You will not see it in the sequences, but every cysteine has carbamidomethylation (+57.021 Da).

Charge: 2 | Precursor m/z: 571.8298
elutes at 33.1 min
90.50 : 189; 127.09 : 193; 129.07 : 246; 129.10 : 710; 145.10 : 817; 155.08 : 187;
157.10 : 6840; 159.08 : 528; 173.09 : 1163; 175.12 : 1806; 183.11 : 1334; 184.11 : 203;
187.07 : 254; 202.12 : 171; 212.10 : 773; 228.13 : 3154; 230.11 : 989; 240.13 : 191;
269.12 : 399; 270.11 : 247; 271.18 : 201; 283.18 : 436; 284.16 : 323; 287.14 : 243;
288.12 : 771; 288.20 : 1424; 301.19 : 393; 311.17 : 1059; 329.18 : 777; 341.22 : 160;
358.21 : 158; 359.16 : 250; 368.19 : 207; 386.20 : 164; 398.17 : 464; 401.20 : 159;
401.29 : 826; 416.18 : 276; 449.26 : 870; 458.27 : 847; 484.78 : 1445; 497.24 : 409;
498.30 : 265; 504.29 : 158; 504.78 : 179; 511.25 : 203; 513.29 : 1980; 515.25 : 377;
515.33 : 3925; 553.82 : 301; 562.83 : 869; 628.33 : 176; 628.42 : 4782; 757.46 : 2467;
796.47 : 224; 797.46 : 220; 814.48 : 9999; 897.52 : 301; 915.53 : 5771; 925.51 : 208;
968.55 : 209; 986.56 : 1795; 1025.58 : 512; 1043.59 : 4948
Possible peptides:
  VGATGEINIIR: very high, 99%
Modifications: none
Formula: C49H87N15O16
Error: -0.4 ppm
Explained intensity: 92%
Cleavages seen: 10 of 10
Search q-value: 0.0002
Assignments: [(175.12, "y1"), (288.20, "y2"), (401.29, "y3"), (515.33, "y4"), (628.42, "y5"), (757.46, "y6"), (814.48, "y7"), (915.53, "y8"), (458.27, "y8(2+)"), (986.56, "y9"), (1043.59, "y10"), (157.10, "b2"), (228.13, "b3"), (329.18, "b4"), (386.20, "b5"), (515.25, "b6"), (628.33, "b7"), (271.18, "y2-NH3"), (498.30, "y4-NH3"), (796.47, "y7-H2O"), (797.46, "y7-NH3"), (897.52, "y8-H2O"), (449.26, "y8-H2O(2+)"), (484.78, "y9-H2O(2+)"), (1025.58, "y10-H2O"), (513.29, "y10-H2O(2+)"), (311.17, "b4-H2O"), (368.19, "b5-H2O"), (497.24, "b6-H2O"), (129.10, "a2"), (301.19, "a4"), (358.21, "a5"), (562.83, "p-H2O(2+)"), (129.07, "internal-GA"), (145.10, "internal-AT-CO"), (155.08, "internal-AT-H2O"), (159.08, "internal-TG"), (173.09, "internal-AT"), (187.07, "internal-GE"), (212.10, "internal-GAT-H2O"), (230.11, "internal-GAT"), (270.11, "internal-TGE-H2O"), (287.14, "internal-GATG"), (288.12, "internal-TGE"), (341.22, "internal-INI"), (359.16, "internal-ATGE"), (401.20, "internal-TGEI")]

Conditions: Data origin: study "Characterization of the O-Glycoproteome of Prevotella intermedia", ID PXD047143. The sample comes from Prevotella intermedia ATCC 25611 = DSM 20706. Recorded for this sample: strain: ATCC 25611. Peptides were generated by digestion with trypsin. Instrument = Orbitrap Fusion Lumos; fragmentation = HCD.